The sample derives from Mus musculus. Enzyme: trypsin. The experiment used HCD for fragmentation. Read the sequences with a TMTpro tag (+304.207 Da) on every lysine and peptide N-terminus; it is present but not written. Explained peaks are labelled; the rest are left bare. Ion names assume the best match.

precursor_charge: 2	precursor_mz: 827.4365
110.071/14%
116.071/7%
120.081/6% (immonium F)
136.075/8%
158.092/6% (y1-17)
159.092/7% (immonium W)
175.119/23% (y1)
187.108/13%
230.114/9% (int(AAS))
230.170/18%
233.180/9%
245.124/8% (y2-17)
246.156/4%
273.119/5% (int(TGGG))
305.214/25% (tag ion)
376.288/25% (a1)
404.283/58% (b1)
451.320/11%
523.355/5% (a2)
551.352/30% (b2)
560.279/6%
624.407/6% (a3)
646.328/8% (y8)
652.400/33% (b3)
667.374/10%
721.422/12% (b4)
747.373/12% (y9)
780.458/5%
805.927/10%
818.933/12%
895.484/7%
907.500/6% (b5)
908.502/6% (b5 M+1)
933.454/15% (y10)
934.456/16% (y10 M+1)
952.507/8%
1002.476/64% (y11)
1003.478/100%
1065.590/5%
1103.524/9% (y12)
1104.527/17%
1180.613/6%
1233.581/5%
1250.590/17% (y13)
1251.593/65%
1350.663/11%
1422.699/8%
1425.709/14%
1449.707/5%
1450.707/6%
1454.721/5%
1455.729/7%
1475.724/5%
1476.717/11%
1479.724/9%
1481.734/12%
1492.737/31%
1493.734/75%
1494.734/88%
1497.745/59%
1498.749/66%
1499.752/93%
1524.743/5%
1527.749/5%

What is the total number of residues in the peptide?
The peptide is 14 residues long.

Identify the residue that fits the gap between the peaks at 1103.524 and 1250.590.
The separation is 147.066, consistent with phenylalanine (F) at residue mass 147.068.

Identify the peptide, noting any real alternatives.
  VFTS[Dehydrated]WTGGGAAASR, very likely, 90%

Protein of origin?
Protease 1 (P15636, Achromobacter lyticus), residues 435 to 448.